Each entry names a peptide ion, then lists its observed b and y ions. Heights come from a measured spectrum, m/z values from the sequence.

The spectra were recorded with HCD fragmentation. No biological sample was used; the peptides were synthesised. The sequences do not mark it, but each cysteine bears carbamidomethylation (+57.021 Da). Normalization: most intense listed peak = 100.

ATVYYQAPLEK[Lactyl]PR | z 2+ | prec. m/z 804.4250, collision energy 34
811.467/100 y_6 | 882.504/56 y_7 | 1010.563/44 y_8 | 1173.626/42 y_9 | 175.119/26 y_1
1336.678/18 b_11 | 1336.690/18 y_10 | 472.288/16 y_3 | 272.172/10 y_2 | 272.160/7 b_3
173.092/7 b_2 | 435.224/6 b_4 | 601.330/5 y_4 | 406.237/5 y_6++ | 1435.758/3 y_11
714.414/3 y_5

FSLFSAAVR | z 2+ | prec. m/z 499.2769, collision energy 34
650.362/100 y_6 | 503.294/85 y_5 | 763.446/61 y_7 | 175.119/44 y_1 | 850.478/43 y_8
235.108/23 b_2 | 416.262/17 y_4 | 345.224/7 y_3 | 348.192/4 b_3 | 274.187/3 y_2

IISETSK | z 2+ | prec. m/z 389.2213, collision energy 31
551.267/100 y_5 | 147.113/59 y_1 | 664.351/43 y_6 | 335.193/27 y_3 | 234.145/23 y_2
227.175/15 b_2 | 464.235/7 y_4

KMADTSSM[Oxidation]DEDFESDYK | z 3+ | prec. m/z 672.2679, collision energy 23
903.373/100 y_7 | 641.278/50 y_5 | 788.346/48 y_6 | 512.235/40 y_4 | 614.229/39 b_11++
556.715/36 b_10++ | 1147.443/32 y_9 | 721.319/28 b_7 | 492.194/26 b_9++ | 868.354/24 b_8
310.176/23 y_2 | 634.286/23 b_6 | 647.743/23 y_10++ | 983.381/23 b_9 | 1032.416/15 y_8
446.207/14 b_4 | 547.254/14 b_5 | 691.259/13 y_11++ | 1227.450/13 b_11 | 394.677/12 y_6++
425.203/10 y_3 | 687.763/10 b_12++ | 752.284/10 b_13++ | 147.113/9 y_1 | 331.180/8 b_3
1112.423/8 b_10 | 734.775/7 y_12++ | 853.314/7 b_15++ | 434.681/6 b_8++ | 452.190/5 y_7++
516.711/5 y_8++ | 574.225/5 y_9++ | 260.143/4 b_2 | 785.299/3 y_13++ | 878.331/2 y_15++
934.845/2 b_16++ | 795.800/1 b_14++ | 842.812/1 y_14++ | 1294.478/1 y_10 | 1374.519/1 b_12

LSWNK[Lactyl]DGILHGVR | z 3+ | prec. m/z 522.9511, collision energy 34
866.484/100 y_8 | 468.268/88 y_4 | 751.457/87 y_7 | 175.119/87 y_1 | 331.209/81 y_3
201.123/74 b_2 | 581.352/70 y_5 | 590.825/51 y_10++ | 533.804/46 y_9++ | 727.381/36 y_12++
1180.643/36 y_10 | 1066.600/35 y_9 | 376.232/30 y_7++ | 234.638/27 y_4++ | 493.751/23 b_8++
683.865/18 y_11++ | 291.180/17 y_5++ | 433.746/15 y_8++

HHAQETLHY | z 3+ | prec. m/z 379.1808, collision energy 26
275.125/100 b_2 | 182.081/90 y_1 | 319.140/72 y_2 | 237.614/59 b_4++ | 662.314/51 y_5
533.272/45 y_4 | 302.135/39 b_5++ | 352.659/38 b_6++ | 432.224/32 y_3 | 346.162/28 b_3
477.731/26 b_8++ | 474.221/24 b_4 | 817.395/24 b_7 | 704.311/19 b_6 | 173.585/12 b_3++
138.066/11 b_2++

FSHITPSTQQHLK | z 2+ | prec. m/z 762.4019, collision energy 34
372.167/100 b_3 | 1039.553/79 y_9 | 938.505/78 y_8 | 1152.637/32 y_10 | 485.251/24 b_4
586.298/19 b_5 | 397.256/14 y_3 | 1127.548/8 b_10 | 841.453/8 y_7 | 645.352/7 y_11++
260.197/6 y_2 | 525.314/6 y_4 | 754.421/6 y_6 | 147.113/4 y_1 | 632.807/4 b_11++
469.756/3 y_8++

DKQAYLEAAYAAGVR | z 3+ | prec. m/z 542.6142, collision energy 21
636.346/100 y_6 | 473.283/95 y_5 | 402.246/77 y_4 | 990.489/49 b_9 | 331.209/46 y_3
707.383/38 y_7 | 460.230/37 b_8++ | 318.677/34 y_6++ | 919.452/25 b_8 | 495.748/22 b_9++
778.421/21 y_8 | 577.280/20 b_10++ | 848.415/20 b_7 | 606.288/19 b_5 | 424.711/17 b_7++
719.372/17 b_6 | 612.798/15 b_11++ | 354.195/8 y_7++ | 443.225/8 b_4 | 175.119/7 y_1
648.317/4 b_12++ | 907.463/4 y_9 | 237.145/3 y_5++ | 244.129/3 b_2 | 360.190/3 b_6++
389.714/3 y_8++ | 510.777/3 y_10++ | 691.857/3 y_13++ | 755.904/3 y_14++ | 1153.552/3 b_10

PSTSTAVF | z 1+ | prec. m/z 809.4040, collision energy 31
545.257/100 b_6 | 644.325/70 b_7 | 286.140/52 b_3 | 373.172/41 b_4 | 185.092/40 b_2
474.219/26 b_5 | 265.155/12 y_2

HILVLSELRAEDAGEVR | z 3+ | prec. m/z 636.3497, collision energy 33
828.949/100 y_15++ | 885.491/29 y_16++ | 251.150/28 b_2 | 531.289/21 y_5 | 772.407/20 y_14++
274.187/13 y_2 | 558.294/10 y_10++ | 722.873/10 y_13++ | 175.119/9 y_1 | 666.331/6 y_12++
364.234/5 b_3 | 846.395/4 y_8 | 463.303/3 b_4 | 646.315/3 y_6

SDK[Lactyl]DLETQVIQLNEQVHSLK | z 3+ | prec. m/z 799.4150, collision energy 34
1308.727/100 y_11 | 954.500/82 y_8 | 1195.643/77 y_10 | 1067.584/72 y_9 | 147.113/71 y_1
484.288/66 y_4 | 316.150/62 b_5++ | 403.182/54 b_3 | 260.197/53 y_2 | 518.209/46 b_4
347.229/33 y_3 | 203.066/26 b_2 | 711.415/24 y_6 | 840.457/24 y_7 | 583.356/22 y_5
760.336/21 b_6 | 1407.795/20 y_12 | 631.293/19 b_5 | 989.442/15 b_8 | 1088.511/14 b_9
1329.653/13 b_11 | 704.401/10 y_12++ | 818.954/8 y_14++ | 654.867/8 y_11++ | 883.476/8 y_15++

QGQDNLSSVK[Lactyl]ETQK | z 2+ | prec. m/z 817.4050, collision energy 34
978.510/100 y_8 | 705.378/54 y_5 | 891.478/42 y_7 | 376.219/40 y_3 | 505.262/28 y_4
1091.594/22 y_9 | 804.446/20 y_6 | 1320.664/18 y_11 | 147.113/17 y_1 | 1205.637/16 y_10
186.087/15 b_2 | 275.171/11 y_2 | 314.146/10 b_3 | 429.173/6 b_4 | 1505.744/3 y_13
929.432/2 b_9 | 656.300/2 b_6 | 1448.723/2 y_12 | 1487.697/2 b_13 | 543.216/2 b_5

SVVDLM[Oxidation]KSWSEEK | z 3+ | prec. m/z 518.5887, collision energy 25
684.329/100 y_11++ | 634.795/20 y_10++ | 187.108/19 b_2 | 577.282/9 y_9++ | 520.740/3 y_8++
147.113/2 y_1 | 276.155/2 y_2 | 492.230/2 y_4 | 765.341/2 y_6 | 286.176/1 b_3
678.309/1 y_5 | 733.863/1 y_12++ | 893.436/1 y_7

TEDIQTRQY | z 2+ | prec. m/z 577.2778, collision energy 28
923.458/100 y_7 | 695.347/73 y_5 | 346.124/66 b_3 | 231.098/57 b_2 | 567.289/43 y_4
808.431/27 y_6 | 466.241/15 y_3 | 459.209/12 b_4 | 844.416/12 b_7 | 486.741/7 b_8++
182.081/5 y_1 | 1052.501/5 y_8 | 310.140/4 y_2 | 587.267/4 b_5 | 972.474/4 b_8
404.719/2 y_6++ | 422.712/2 b_7++ | 526.754/2 y_8++ | 688.315/2 b_6 | 348.177/1 y_5++